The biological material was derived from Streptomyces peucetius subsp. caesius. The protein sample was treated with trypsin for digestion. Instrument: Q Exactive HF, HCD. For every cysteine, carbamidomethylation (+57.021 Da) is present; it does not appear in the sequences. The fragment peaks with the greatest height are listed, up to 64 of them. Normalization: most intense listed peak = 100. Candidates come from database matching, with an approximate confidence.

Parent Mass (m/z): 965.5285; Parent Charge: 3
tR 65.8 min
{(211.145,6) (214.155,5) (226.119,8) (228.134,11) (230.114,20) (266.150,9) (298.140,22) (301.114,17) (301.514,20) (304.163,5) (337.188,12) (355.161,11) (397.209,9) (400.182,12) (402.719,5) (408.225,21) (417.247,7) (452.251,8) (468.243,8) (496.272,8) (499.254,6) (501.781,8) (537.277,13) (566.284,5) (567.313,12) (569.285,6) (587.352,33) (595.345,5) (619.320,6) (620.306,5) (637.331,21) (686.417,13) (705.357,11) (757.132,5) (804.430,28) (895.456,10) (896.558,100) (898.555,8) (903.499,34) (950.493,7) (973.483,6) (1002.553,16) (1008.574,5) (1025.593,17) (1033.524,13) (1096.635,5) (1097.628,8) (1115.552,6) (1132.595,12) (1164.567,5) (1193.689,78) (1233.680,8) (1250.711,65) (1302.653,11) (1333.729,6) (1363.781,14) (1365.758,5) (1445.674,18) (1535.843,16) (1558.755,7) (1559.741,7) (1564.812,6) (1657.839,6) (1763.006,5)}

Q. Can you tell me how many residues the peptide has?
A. Its length is 29 residues.

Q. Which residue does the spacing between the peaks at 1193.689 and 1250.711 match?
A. The difference is 57.022, which corresponds to glycine (G), residue mass 57.021.

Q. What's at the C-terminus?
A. Arginine (R)

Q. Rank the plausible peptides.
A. TQPPAAAPEAVVVQGDLGPAEPLVGLIER (prob. 99%)

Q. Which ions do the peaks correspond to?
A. 211.145 is internal PL, 226.119 is internal QP, 228.134 is internal VQ, 230.114 is b2, 266.150 is internal PPA, 298.140 is internal APE, 301.114 is internal QGD, 304.163 is y2, 337.188 is internal PPAA, 355.161 is internal GPAE, 397.209 is internal PEAV, 400.182 is internal VQGD, 408.225 is internal PPAAA, 417.247 is y3, 566.284 is b6, 587.352 is y5, 595.345 is internal PEAVVV, 619.320 is b7-H2O, 620.306 is b7-NH3, 637.331 is b7, 686.417 is y6, 896.558 is y8, 1008.574 is y9-NH3, 1025.593 is y9, 1033.524 is b11, 1096.635 is y10, 1132.595 is b12, 1193.689 is y11, 1233.680 is y12-NH3, 1250.711 is y12, 1363.781 is y13, 1535.843 is y15

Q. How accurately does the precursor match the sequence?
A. The expected m/z is 965.5256, making the error +3.0 ppm.

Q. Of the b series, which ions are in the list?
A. b2, b6, b7, b11 and b12.

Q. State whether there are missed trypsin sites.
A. No, none.

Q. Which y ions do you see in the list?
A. y2, y3, y5, y6, y8, y9, y10, y11, y12, y13 and y15.